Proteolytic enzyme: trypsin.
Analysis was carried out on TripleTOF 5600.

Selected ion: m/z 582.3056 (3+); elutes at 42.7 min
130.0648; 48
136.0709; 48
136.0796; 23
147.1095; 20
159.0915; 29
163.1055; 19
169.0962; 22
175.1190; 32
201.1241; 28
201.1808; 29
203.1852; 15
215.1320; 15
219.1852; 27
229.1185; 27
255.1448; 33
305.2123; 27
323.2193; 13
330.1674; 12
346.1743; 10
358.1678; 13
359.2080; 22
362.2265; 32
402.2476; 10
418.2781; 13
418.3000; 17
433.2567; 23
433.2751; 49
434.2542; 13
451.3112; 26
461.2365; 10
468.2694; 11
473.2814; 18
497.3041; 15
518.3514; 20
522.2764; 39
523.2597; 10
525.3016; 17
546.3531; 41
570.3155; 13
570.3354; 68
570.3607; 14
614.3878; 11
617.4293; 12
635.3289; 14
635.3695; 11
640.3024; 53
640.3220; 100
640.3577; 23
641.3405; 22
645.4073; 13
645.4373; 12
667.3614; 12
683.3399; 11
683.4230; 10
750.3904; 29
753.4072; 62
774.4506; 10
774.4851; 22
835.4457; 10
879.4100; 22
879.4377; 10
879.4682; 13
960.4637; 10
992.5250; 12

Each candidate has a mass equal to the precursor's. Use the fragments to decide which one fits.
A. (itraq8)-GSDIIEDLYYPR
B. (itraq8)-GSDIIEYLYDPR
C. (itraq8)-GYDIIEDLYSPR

Pick C, (itraq8)-GYDIIEDLYSPR. b and y ions matched to peaks: 1 for A, 1 for B and 8 for C.

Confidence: near certain
Annotated peaks: 175.1190 -> y1, 255.1448 -> y2-NH3, 305.2123 -> whole tag, 359.2080 -> y3, 497.3041 -> a2, 522.2764 -> y4, 525.3016 -> b2, 640.3220 -> b3, 683.3399 -> y11-H2O++, 750.3904 -> y6, 753.4072 -> b4, 879.4100 -> y7